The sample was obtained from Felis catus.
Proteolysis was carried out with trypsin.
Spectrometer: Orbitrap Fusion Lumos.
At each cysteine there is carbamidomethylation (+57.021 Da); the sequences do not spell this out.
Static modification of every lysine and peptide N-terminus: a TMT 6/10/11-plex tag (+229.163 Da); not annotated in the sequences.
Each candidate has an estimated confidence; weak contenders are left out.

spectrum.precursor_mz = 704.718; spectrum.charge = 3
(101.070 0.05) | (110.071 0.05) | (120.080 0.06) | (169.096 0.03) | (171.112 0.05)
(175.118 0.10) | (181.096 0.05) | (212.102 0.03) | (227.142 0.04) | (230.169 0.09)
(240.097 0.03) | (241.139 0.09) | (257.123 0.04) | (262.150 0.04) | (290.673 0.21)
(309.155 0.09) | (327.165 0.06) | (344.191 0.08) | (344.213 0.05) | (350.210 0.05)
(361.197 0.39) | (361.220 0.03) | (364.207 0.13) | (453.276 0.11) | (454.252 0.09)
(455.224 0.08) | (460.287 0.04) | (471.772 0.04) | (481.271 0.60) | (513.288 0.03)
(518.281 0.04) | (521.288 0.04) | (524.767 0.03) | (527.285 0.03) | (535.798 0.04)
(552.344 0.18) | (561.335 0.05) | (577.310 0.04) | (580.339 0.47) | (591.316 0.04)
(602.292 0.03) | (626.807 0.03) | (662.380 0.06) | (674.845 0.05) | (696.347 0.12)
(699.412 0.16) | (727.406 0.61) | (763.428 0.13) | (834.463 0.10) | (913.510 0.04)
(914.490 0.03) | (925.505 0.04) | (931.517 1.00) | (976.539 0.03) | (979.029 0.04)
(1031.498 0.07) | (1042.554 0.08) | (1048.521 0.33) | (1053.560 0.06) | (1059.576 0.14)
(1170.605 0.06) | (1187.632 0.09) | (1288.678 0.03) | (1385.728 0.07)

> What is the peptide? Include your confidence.
GGHVFPTQQPATTTVVSR
Reliability: confident
Competing matches: none

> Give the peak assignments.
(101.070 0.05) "imm(Q)" | (110.071 0.05) "imm(H)" | (120.080 0.06) "imm(F)" | (169.096 0.03) "int PA" | (171.112 0.05) "n/a"
(175.118 0.10) "y1" | (181.096 0.05) "n/a" | (212.102 0.03) "n/a" | (227.142 0.04) "n/a" | (230.169 0.09) "tag ion"
(240.097 0.03) "n/a" | (241.139 0.09) "b3++" | (257.123 0.04) "int QQ" | (262.150 0.04) "y2" | (290.673 0.21) "b4++"
(309.155 0.09) "int PTQ-H2O" | (327.165 0.06) "int PTQ" | (344.191 0.08) "y3-NH3" | (344.213 0.05) "b2" | (350.210 0.05) "n/a"
(361.197 0.39) "n/a" | (361.220 0.03) "y3" | (364.207 0.13) "b5++" | (453.276 0.11) "a3" | (454.252 0.09) "b7-H2O++"
(455.224 0.08) "int PTQQ" | (460.287 0.04) "y4" | (471.772 0.04) "n/a" | (481.271 0.60) "b3" | (513.288 0.03) "n/a"
(518.281 0.04) "b8-H2O++" | (521.288 0.04) "y10-H2O++" | (524.767 0.03) "n/a" | (527.285 0.03) "b8++" | (535.798 0.04) "n/a"
(552.344 0.18) "a4" | (561.335 0.05) "y5" | (577.310 0.04) "n/a" | (580.339 0.47) "b4" | (591.316 0.04) "b9++"
(602.292 0.03) "n/a" | (626.807 0.03) "n/a" | (662.380 0.06) "y6" | (674.845 0.05) "n/a" | (696.347 0.12) "n/a"
(699.412 0.16) "a5" | (727.406 0.61) "b5" | (763.428 0.13) "y7" | (834.463 0.10) "y8" | (913.510 0.04) "y9-H2O"
(914.490 0.03) "y9-NH3" | (925.505 0.04) "b7" | (931.517 1.00) "y9" | (976.539 0.03) "n/a" | (979.029 0.04) "n/a"
(1031.498 0.07) "n/a" | (1042.554 0.08) "y10-NH3" | (1048.521 0.33) "n/a" | (1053.560 0.06) "b8" | (1059.576 0.14) "y10"
(1170.605 0.06) "y11-NH3" | (1187.632 0.09) "y11" | (1288.678 0.03) "y12" | (1385.728 0.07) "y13"